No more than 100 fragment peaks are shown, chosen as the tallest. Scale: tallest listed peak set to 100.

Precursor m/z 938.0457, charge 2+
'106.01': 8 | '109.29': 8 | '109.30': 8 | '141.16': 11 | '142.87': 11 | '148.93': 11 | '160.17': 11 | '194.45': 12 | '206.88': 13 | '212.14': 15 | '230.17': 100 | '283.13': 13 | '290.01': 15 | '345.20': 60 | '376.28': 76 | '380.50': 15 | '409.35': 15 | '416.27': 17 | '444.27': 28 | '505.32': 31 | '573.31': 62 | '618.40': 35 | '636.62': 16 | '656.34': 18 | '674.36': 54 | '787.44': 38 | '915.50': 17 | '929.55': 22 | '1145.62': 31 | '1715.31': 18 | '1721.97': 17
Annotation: intact tag 230.17; y1 376.28; b3 573.31; b1 345.20; b4 674.36; b5 787.44; y3 618.40; y2 505.32; b2 444.27; b4-H2O 656.34; b6 915.50; a2 416.27
Leading candidate: [TMT6plex]-DVETLQQTILEK[TMT6plex]
Confidence: 99%
Modifications: a TMT 6/10/11-plex tag on the N-terminus and a TMT 6/10/11-plex tag on K12
Chemical formula: C77[13C]8H145N17[15N]2O27
Theoretical neutral mass: 1874.0766 Da
Mass error: +0.1 ppm
Intensity explained: 67%
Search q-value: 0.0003
Observed mass: 1874.077 Da

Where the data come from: Material from Canis lupus familiaris was analysed. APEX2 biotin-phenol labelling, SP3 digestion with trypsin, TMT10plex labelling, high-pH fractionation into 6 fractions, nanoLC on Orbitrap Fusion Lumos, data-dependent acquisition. Recorded for this sample: strain: MDCK-II. Enzyme: trypsin. Instrument of acquisition: Orbitrap Fusion Lumos.